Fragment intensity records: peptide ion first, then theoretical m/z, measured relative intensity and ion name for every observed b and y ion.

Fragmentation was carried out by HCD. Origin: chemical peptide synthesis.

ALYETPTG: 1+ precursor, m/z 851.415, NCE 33
177.09 [10] [y_2]
185.13 [16] [b_2]
274.14 [100] [y_3]
348.19 [21] [b_3]
375.19 [25] [y_4]
477.23 [12] [b_4]
578.28 [8] [b_5]
675.33 [1] [b_6]

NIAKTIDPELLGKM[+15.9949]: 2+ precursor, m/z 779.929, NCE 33
166.05 [83] [y_1]
228.13 [77] [b_2]
294.15 [27] [y_2]
299.17 [40] [b_3]
351.17 [57] [y_3]
427.27 [8] [b_4]
464.25 [30] [y_4]
491.76 [6] [b_9++]
528.31 [24] [b_5]
548.31 [7] [b_10++]
577.34 [14] [y_5]
630.85 [10] [y_11++]
641.40 [8] [b_6]
666.37 [21] [y_12++]
722.91 [6] [y_13++]
756.43 [49] [b_7]
803.43 [100] [y_7]
918.46 [19] [y_8]
982.52 [18] [b_9]
1031.54 [15] [y_9]
1095.60 [20] [b_10]
1132.59 [32] [y_10]
1208.69 [13] [b_11]
1260.69 [13] [y_11]
1265.71 [8] [b_12]
1331.72 [14] [y_12]

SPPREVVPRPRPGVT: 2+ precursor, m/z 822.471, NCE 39
185.09 [100] [b_2]
282.14 [12] [b_3]
373.21 [56] [y_4]
438.25 [40] [b_4]
567.29 [21] [b_5]
626.36 [42] [y_6]
636.37 [39] [b_11++]
666.36 [32] [b_6]
713.41 [17] [b_13++]
730.43 [18] [y_13++]
762.94 [26] [b_14++]
765.43 [54] [b_7]
778.95 [20] [y_14++]
862.48 [57] [b_8]
879.52 [22] [y_8]
1077.65 [15] [y_10]
1206.70 [17] [y_11]
1425.81 [32] [b_13]

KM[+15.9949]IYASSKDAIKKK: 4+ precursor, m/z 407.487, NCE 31
147.11 [29] [y_1]
195.11 [4] [b_3++]
202.15 [1] [y_3++]
258.70 [1] [y_4++]
275.21 [24] [y_2]
276.14 [11] [b_2]
294.22 [20] [y_5++]
306.53 [4] [y_8+++]
335.54 [13] [y_9+++]
351.73 [3] [y_6++]
359.22 [6] [y_10+++]
389.22 [74] [b_3]
403.30 [27] [y_3]
413.57 [4] [y_11+++]
415.78 [19] [y_7++]
451.27 [3] [y_12+++]
459.29 [40] [y_8++]
500.28 [9] [y_13+++]
502.81 [100] [y_9++]
516.39 [7] [y_4]
520.76 [11] [b_9++]
538.33 [61] [y_10++]
552.29 [46] [b_4]
556.28 [7] [b_10++]
587.42 [11] [y_5]
619.86 [21] [y_11++]
623.32 [16] [b_5]
702.45 [24] [y_6]
710.35 [3] [b_6]
830.55 [4] [y_7]

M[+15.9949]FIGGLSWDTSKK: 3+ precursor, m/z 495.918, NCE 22
295.11 [18] [b_2]
382.70 [9] [y_6++]
408.20 [15] [b_3]
426.22 [15] [y_7++]
463.29 [6] [y_4]
511.27 [9] [y_9++]
522.24 [3] [b_5]
539.78 [100] [y_10++]
578.31 [15] [y_5]
596.32 [91] [y_11++]
635.32 [6] [b_6]
669.86 [26] [y_12++]
722.35 [3] [b_7]
764.39 [12] [y_6]
851.43 [6] [y_7]

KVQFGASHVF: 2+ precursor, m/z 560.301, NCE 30
166.09 [4] [y_1]
228.17 [6] [b_2]
265.15 [12] [y_2]
356.23 [5] [b_3]
402.21 [6] [y_3]
428.23 [100] [b_8++]
446.72 [1] [y_8++]
477.76 [33] [b_9++]
489.25 [4] [y_4]
503.30 [2] [b_4]
617.30 [8] [y_6]
631.36 [5] [b_6]
718.39 [21] [b_7]
764.37 [11] [y_7]
855.45 [27] [b_8]
892.43 [11] [y_8]
991.50 [8] [y_9]

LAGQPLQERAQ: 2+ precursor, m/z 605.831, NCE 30
147.08 [18] [y_1]
185.13 [25] [b_2]
242.15 [6] [b_3]
370.21 [13] [b_4]
372.70 [2] [y_6++]
374.21 [4] [y_3]
421.23 [24] [y_7++]
467.26 [1] [b_5]
503.26 [7] [y_4]
631.32 [11] [y_5]
744.40 [5] [y_6]
841.45 [100] [y_7]
1026.53 [11] [y_9]
1097.57 [3] [y_10]

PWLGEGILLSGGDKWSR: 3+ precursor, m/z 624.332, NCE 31
175.12 [6] [y_1]
262.15 [6] [y_2]
284.14 [100] [b_2]
288.67 [3] [y_4++]
374.69 [3] [y_6++]
397.22 [19] [b_3]
403.20 [9] [y_7++]
446.72 [23] [y_8++]
448.23 [9] [y_3]
454.24 [4] [b_4]
503.26 [17] [y_9++]
559.80 [18] [y_10++]
576.33 [21] [y_4]
616.34 [4] [y_11++]
640.31 [15] [b_6]
644.85 [18] [y_12++]
691.35 [3] [y_5]
709.38 [9] [y_13++]
737.89 [59] [y_14++]
748.37 [8] [y_6]
753.39 [29] [b_7]
794.43 [71] [y_15++]
805.40 [40] [y_7]
866.48 [16] [b_8]
887.47 [20] [y_16++]
892.43 [88] [y_8]
1005.51 [41] [y_9]
1118.60 [27] [y_10]
1231.68 [1] [y_11]
1288.70 [4] [y_12]
1474.76 [2] [y_14]

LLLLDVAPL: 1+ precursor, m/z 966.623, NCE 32
227.18 [100] [b_2]
229.15 [57] [y_2]
300.19 [16] [y_3]
340.26 [74] [b_3]
453.34 [8] [b_4]
568.37 [37] [b_5]
667.44 [17] [b_6]
738.48 [8] [b_7]
835.53 [4] [b_8]
853.54 [16] [y_8]

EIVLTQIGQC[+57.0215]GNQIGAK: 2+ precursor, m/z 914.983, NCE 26
147.11 [6] [y_1]
218.15 [4] [y_2]
243.13 [30] [b_2]
275.17 [32] [y_3]
342.20 [34] [b_3]
388.26 [10] [y_4]
455.29 [13] [b_4]
516.31 [5] [y_5]
556.33 [9] [b_5]
630.36 [4] [y_6]
684.39 [16] [b_6]
687.38 [15] [y_7]
687.84 [6] [y_13++]
744.39 [7] [y_14++]
793.92 [4] [y_15++]
797.48 [12] [b_7]
847.41 [20] [y_8]
975.47 [10] [y_9]
1032.49 [100] [y_10]
1145.57 [41] [y_11]
1273.63 [22] [y_12]
1374.68 [31] [y_13]
1487.76 [14] [y_14]

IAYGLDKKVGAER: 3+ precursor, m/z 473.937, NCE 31
175.12 [13] [y_1]
185.13 [20] [b_2]
304.16 [1] [y_2]
330.20 [2] [y_6++]
375.20 [2] [y_3]
394.24 [12] [y_7++]
405.21 [2] [b_4]
432.22 [17] [y_4]
451.76 [8] [y_8++]
508.30 [5] [y_9++]
531.29 [21] [y_5]
536.81 [41] [y_10++]
618.34 [100] [y_11++]
653.86 [79] [y_12++]
659.38 [14] [y_6]
787.48 [6] [y_7]
902.51 [4] [y_8]
1072.61 [2] [y_10]

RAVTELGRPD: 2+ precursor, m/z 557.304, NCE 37
231.10 [10] [y_2]
428.26 [3] [b_4]
442.26 [10] [b_8++]
490.79 [2] [b_9++]
557.30 [100] [y_5]
670.39 [2] [b_6]
727.41 [3] [b_7]
787.39 [2] [y_7]
886.46 [2] [y_8]
957.50 [3] [y_9]

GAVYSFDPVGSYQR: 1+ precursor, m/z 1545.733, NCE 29
175.12 [2] [y_1]
610.29 [1] [y_5]
806.42 [100] [y_7]
921.44 [1] [y_8]

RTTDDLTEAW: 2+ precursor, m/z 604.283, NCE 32
205.10 [71] [y_1]
276.13 [32] [y_2]
351.67 [1] [b_6++]
402.20 [5] [b_7++]
474.23 [12] [b_4]
589.26 [42] [b_5]
702.34 [26] [b_6]
803.39 [24] [b_7]
932.43 [100] [b_8]
1003.47 [68] [b_9]